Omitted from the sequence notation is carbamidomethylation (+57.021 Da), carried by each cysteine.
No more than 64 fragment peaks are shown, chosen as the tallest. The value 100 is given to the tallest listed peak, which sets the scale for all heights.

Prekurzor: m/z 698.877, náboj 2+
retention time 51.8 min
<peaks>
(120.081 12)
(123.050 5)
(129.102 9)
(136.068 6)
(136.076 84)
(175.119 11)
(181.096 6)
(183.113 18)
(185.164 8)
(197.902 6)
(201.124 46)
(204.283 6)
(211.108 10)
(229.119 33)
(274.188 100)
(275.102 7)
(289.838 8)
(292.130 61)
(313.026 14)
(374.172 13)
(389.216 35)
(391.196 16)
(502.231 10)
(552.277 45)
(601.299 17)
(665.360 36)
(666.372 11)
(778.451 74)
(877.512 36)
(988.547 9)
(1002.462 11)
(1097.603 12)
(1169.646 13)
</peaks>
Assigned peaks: [(136.076, "immonium Y"), (175.119, "y1"), (201.124, "a2"), (211.108, "b2-H2O"), (229.119, "b2"), (274.188, "y2"), (292.130, "int YQ"), (374.172, "b3-H2O"), (389.216, "y3"), (391.196, "int VYQ"), (502.231, "b4-H2O"), (552.277, "y4"), (601.299, "b5-H2O"), (665.360, "y5"), (778.451, "y6"), (877.512, "y7"), (988.547, "y8-NH3")]
Peptide: EVYQVILYDVR
Match confidence: near certain, 99%
Other possibilities: none close
From protein: Adhesion G-protein coupled receptor V1 (ADGRV1, Q8WXG9)
Residues: 2783-2793

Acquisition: The analysed material came from Homo sapiens. Digestion enzyme: trypsin. Spectra were acquired by HCD fragmentation.